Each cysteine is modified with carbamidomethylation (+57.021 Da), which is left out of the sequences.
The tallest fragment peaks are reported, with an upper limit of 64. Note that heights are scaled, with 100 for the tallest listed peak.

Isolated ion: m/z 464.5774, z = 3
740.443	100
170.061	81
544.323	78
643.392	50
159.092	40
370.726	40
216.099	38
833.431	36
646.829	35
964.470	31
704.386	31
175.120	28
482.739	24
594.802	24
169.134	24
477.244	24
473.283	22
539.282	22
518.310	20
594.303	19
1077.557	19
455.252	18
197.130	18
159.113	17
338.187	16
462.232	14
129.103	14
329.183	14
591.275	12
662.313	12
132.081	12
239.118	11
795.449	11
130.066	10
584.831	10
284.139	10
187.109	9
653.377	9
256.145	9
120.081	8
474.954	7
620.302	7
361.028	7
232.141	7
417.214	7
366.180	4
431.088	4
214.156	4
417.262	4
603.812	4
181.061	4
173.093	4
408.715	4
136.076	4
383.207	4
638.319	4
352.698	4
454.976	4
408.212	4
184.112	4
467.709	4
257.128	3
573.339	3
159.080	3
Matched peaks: y1 +R (175.120), y3 +NK (417.262), y4 +T (518.310), y5 +W (704.386), y5 2+ (352.698), y6 +E (833.431), y6 2+ (417.214), y7 +M (964.470), y7 2+ (482.739), y8 +L (1077.557), y8 2+ (539.282), y10 2+ +SQ (646.829), b2 +VS (187.109), y6-H2O 2+ (408.212), y9-H2O 2+ (594.303), y9-NH3 2+ (594.802), y10-NH3 2+ (638.319), a2 (159.113), internal SQL (329.183), immonium W (159.092)
Proposed peptide: VSQLMEWTNKR
Probability: 99%
Mods: none
Elemental formula: C60H98N18O18S
Intensity explained: 35%
Bonds covered: 9 of 10
Order not fixed by the main ion series: N9-K10

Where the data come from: The specimen is from Homo sapiens. Proteins were subjected to digestion with trypsin. The fragmentation method was HCD.